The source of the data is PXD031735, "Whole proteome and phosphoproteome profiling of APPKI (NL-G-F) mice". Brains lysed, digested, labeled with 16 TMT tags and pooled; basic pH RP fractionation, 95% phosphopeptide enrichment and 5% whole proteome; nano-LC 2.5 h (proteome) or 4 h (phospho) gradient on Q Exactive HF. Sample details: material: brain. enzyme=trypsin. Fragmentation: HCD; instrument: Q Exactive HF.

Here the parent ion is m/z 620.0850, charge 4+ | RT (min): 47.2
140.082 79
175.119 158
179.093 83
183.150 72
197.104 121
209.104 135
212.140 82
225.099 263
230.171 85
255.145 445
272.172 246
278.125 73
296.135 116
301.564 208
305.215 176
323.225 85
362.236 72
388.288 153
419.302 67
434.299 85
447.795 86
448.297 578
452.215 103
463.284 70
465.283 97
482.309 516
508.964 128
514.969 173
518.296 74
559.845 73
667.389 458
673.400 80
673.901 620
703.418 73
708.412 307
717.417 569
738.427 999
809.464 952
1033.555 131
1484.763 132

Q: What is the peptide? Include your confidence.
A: [TMTpro]-GTK[TMTpro]PGS[Phospho]LDSHAAGQPLPR
Chance of being right: 0.99

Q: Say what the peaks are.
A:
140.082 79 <n/a>
175.119 158 <y_1+>
179.093 83 <n/a>
183.150 72 <n/a>
197.104 121 <internal SH-CO>
209.104 135 <internal HA>
212.140 82 <n/a>
225.099 263 <internal SH>
230.171 85 <n/a>
255.145 445 <y_2-NH3+>
272.172 246 <y_2+>
278.125 73 <internal SHA-H2O>
296.135 116 <internal SHA>
301.564 208 <n/a>
305.215 176 <intact tag>
323.225 85 <n/a>
362.236 72 <b_1+>
388.288 153 <n/a>
419.302 67 <n/a>
434.299 85 <n/a>
447.795 86 <n/a>
448.297 578 <b_3++>
452.215 103 <n/a>
463.284 70 <b_2+>
465.283 97 <y_4-NH3+>
482.309 516 <y_4+>
508.964 128 <n/a>
514.969 173 <n/a>
518.296 74 <n/a>
559.845 73 <b_6-H3PO4++>
667.389 458 <y_6+>
673.400 80 <n/a>
673.901 620 <b_8-H3PO4++>
703.418 73 <n/a>
708.412 307 <n/a>
717.417 569 <b_9-H3PO4++>
738.427 999 <y_7+>
809.464 952 <y_8+>
1033.555 131 <y_10+>
1484.763 132 <y_15-H3PO4+>

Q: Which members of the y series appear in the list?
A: y1, y2, y4, y6, y7, y8 and y10.

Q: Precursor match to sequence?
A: Theoretical m/z = 620.0844, thus error = +1.0 ppm.

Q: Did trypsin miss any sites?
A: There are none.